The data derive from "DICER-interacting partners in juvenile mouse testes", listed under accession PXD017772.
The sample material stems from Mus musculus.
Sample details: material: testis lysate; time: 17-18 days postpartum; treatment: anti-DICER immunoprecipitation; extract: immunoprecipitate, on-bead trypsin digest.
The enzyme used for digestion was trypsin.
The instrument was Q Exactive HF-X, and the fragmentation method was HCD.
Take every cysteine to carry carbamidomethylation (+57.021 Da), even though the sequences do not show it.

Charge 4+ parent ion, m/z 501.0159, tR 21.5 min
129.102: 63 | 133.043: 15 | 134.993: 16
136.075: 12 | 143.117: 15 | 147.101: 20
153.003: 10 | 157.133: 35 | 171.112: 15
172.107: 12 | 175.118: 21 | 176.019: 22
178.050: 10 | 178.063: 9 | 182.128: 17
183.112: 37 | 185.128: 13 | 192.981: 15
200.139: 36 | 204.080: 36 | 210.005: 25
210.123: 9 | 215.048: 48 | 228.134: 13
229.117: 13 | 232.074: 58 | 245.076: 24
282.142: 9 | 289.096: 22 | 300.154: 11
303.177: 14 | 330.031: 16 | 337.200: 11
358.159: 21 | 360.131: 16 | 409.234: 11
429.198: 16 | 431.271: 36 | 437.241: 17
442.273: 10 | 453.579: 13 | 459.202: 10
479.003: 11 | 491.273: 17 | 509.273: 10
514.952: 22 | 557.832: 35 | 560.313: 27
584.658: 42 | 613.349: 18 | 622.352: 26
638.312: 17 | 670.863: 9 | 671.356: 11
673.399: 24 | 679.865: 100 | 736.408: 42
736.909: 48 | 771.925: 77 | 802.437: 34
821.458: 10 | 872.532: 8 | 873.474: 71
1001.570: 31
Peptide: ACQVALDEIKAELEKQR, confident
Molecular formula: C84H145N25O29S; Theoretical neutral mass: 2000.0361 Da; Intensity explained: 70%; Precursor neutral mass: 2000.034 Da; Residues the ladder does not order: A1-C2
Annotation:
129.102: 63 unassigned | 133.043: 15 Imm-C(cam) | 134.993: 16 unassigned
136.075: 12 unassigned | 143.117: 15 int(VA-CO) | 147.101: 20 unassigned
153.003: 10 unassigned | 157.133: 35 int(AL-CO) | 171.112: 15 int(VA)
172.107: 12 unassigned | 175.118: 21 y(1) | 176.019: 22 unassigned
178.050: 10 unassigned | 178.063: 9 unassigned | 182.128: 17 unassigned
183.112: 37 unassigned | 185.128: 13 int(AL) | 192.981: 15 unassigned
200.139: 36 int(KA) | 204.080: 36 a(2) | 210.005: 25 unassigned
210.123: 9 unassigned | 215.048: 48 unassigned | 228.134: 13 int(QV)
229.117: 13 int(LD) | 232.074: 58 b(2) | 245.076: 24 int(DE)
282.142: 9 unassigned | 289.096: 22 int(CQ) | 300.154: 11 int(ALD)
303.177: 14 y(2) | 330.031: 16 unassigned | 337.200: 11 y(5)²⁺
358.159: 21 int(LDE) | 360.131: 16 b(3) | 409.234: 11 unassigned
429.198: 16 int(ALDE) | 431.271: 36 y(3) | 437.241: 17 y(7)²⁺
442.273: 10 unassigned | 453.579: 13 y(11)³⁺ | 459.202: 10 b(4)
479.003: 11 unassigned | 491.273: 17 y(12)³⁺ | 509.273: 10 unassigned
514.952: 22 y(13)³⁺ | 557.832: 35 y(9)²⁺ | 560.313: 27 y(4)
584.658: 42 unassigned | 613.349: 18 y(10)-H2O²⁺ | 622.352: 26 y(10)²⁺
638.312: 17 unassigned | 670.863: 9 y(11)-H2O²⁺ | 671.356: 11 y(11)-NH3²⁺
673.399: 24 y(5) | 679.865: 100 y(11)²⁺ | 736.408: 42 y(12)²⁺
736.909: 48 y(12)²⁺ iso1 | 771.925: 77 y(13)²⁺ | 802.437: 34 y(6)
821.458: 10 y(14)²⁺ | 872.532: 8 unassigned | 873.474: 71 y(7)
1001.570: 31 y(8)